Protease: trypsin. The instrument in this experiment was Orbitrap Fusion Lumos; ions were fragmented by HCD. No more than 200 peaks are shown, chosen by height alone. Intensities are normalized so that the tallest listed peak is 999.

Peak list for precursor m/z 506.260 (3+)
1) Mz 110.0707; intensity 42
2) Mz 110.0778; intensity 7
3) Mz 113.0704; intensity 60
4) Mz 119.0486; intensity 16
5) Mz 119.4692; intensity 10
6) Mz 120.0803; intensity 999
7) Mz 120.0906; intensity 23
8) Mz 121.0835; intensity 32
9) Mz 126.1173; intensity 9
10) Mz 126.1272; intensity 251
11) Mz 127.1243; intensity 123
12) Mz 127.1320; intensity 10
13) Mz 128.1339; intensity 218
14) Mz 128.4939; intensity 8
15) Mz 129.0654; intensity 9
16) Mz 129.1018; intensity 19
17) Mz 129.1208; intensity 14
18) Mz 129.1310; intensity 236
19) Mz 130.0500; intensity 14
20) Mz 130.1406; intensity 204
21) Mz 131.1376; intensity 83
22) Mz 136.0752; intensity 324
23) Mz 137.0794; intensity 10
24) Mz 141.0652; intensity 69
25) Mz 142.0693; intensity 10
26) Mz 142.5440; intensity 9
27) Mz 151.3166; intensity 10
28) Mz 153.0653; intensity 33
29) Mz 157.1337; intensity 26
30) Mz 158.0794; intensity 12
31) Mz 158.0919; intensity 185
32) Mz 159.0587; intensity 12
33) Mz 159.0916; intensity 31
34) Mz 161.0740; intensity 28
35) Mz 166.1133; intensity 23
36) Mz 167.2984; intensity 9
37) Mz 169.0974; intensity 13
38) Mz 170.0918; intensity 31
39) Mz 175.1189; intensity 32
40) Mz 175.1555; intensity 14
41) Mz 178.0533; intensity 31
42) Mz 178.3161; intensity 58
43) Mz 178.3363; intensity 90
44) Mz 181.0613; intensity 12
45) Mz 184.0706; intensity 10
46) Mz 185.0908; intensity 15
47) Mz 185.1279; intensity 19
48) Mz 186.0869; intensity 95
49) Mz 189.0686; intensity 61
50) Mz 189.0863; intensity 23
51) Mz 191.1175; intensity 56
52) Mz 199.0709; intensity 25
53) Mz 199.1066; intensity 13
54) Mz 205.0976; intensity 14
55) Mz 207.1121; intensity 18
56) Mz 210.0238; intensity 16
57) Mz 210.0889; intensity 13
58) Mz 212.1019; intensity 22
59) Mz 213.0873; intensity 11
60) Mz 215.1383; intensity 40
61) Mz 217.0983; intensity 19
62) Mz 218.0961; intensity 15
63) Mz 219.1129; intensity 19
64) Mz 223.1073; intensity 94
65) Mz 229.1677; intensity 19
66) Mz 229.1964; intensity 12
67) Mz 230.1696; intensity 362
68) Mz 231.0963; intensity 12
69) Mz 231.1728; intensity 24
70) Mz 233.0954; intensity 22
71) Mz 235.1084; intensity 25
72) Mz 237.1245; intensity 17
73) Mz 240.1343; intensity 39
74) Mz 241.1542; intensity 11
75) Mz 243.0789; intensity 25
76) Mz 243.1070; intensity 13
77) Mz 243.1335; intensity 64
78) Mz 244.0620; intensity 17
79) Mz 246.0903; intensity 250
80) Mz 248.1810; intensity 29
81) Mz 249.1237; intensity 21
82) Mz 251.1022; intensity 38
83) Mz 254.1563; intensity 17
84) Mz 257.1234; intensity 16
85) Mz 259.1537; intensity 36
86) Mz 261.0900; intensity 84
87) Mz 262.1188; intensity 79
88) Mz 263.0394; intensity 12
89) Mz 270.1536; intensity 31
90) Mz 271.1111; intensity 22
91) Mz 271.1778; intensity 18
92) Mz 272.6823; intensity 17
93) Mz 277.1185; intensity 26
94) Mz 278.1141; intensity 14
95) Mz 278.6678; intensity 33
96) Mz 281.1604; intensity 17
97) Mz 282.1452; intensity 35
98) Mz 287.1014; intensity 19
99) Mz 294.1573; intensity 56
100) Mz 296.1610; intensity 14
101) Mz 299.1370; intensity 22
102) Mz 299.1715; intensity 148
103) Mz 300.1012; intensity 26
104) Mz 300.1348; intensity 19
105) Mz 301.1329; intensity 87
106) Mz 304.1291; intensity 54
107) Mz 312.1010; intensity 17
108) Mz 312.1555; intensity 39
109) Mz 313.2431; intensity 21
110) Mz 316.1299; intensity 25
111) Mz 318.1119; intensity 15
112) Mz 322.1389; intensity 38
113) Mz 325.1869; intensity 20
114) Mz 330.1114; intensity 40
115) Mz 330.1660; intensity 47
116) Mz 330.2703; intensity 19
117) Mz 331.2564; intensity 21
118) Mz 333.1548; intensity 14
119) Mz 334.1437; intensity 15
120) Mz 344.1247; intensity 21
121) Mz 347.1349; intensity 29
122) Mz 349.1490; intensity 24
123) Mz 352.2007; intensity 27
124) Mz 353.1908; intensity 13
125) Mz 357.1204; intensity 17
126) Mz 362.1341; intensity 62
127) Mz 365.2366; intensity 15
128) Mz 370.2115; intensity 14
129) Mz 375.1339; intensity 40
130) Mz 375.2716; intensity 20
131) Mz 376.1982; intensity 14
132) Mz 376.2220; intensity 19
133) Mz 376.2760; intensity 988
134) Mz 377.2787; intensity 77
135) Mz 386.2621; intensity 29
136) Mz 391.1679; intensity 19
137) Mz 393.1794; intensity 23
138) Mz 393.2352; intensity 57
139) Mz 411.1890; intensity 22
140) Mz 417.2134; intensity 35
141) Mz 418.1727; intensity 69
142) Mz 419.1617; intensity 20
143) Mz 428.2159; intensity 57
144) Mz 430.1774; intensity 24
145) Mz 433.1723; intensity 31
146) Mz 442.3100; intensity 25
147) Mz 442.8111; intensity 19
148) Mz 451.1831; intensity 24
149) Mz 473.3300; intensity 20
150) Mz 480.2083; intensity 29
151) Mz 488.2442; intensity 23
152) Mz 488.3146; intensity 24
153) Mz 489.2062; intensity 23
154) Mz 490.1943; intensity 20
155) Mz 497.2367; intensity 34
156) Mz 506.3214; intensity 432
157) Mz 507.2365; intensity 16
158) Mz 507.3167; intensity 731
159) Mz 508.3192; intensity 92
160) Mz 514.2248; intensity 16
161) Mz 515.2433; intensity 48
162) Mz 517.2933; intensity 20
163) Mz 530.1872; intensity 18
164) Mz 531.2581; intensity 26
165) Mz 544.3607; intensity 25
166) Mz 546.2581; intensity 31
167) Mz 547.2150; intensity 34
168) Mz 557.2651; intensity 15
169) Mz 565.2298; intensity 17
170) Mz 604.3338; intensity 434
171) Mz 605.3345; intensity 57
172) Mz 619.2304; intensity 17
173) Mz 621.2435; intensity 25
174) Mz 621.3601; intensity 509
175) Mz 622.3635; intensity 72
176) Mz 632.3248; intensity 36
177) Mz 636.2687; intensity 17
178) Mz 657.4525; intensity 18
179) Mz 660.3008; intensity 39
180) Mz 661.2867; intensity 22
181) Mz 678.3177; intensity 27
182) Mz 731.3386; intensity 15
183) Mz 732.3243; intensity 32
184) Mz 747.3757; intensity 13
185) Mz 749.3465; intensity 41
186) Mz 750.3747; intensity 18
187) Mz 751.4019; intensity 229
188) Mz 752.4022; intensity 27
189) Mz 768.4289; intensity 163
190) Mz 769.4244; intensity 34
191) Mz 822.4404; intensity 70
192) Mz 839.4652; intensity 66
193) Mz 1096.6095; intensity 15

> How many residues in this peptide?
11 residues.

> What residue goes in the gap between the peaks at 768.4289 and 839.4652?
They sit 71.0363 apart, and that matches alanine (A) (residue mass 71.0371).

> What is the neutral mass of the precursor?
Taking the proton mass 1.00728 off the m/z and then multiplying by 3 gives 1515.758 Da.

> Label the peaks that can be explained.
376.2760 [y(1) +K(+229.16)], 621.3601 [y(3) +NM], 768.4289 [y(4) +F], 839.4652 [y(5) +A], 186.0869 [b(2) +NA], 299.1715 [b(3) +L], 428.2159 [b(4) +E], 515.2433 [b(5) +S], 749.3465 [b(7) +YA], 604.3338 [y(3)-NH3], 751.4019 [y(4)-NH3], 822.4404 [y(5)-NH3], 281.1604 [b(3)-H2O], 282.1452 [b(3)-NH3], 411.1890 [b(4)-NH3], 497.2367 [b(5)-H2O], 660.3008 [b(6)-H2O], 661.2867 [b(6)-NH3], 731.3386 [b(7)-H2O], 732.3243 [b(7)-NH3], 158.0919 [a(2)], 271.1778 [a(3)], 157.1337 [internal AL-CO], 185.1279 [internal AL], 191.1175 [internal AF-CO], 207.1121 [internal YA-CO], 215.1383 [internal LE-CO], 218.0961 [internal NM-CO], 219.1129 [internal AF], 223.1073 [internal SY-CO], 235.1084 [internal YA], 243.1335 [internal LE], 246.0903 [internal NM], 251.1022 [internal SY], 262.1188 [internal FN], 304.1291 [internal SYA-H2O], 312.1555 [internal LES-H2O], 322.1389 [internal SYA], 330.1660 [internal LES], 333.1548 [internal AFN], 451.1831 [internal ESYA], 120.0803 [immonium F], 136.0752 [immonium Y], 230.1696 [intact tag], 126.1173 [reporter], 126.1272 [reporter], 127.1243 [reporter], 127.1320 [reporter], 128.1339 [reporter], 129.1310 [reporter], 130.1406 [reporter], 131.1376 [reporter], 121.0835 [immonium F isotope], 137.0794 [immonium Y isotope], 231.1728 [intact tag isotope], 377.2787 [y(1) isotope], 605.3345 [y(3)-NH3 isotope], 622.3635 [y(3) isotope], 752.4022 [y(4)-NH3 isotope]

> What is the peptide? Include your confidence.
NALESYAFNMK(+229.16)
Assignment confidence: very high

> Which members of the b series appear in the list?
b2, b3, b4, b5 and b7.

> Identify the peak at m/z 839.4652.
The m/z 839.4652 peak is y(5), meaning the last 5 residues (AFNMK), charge 1+.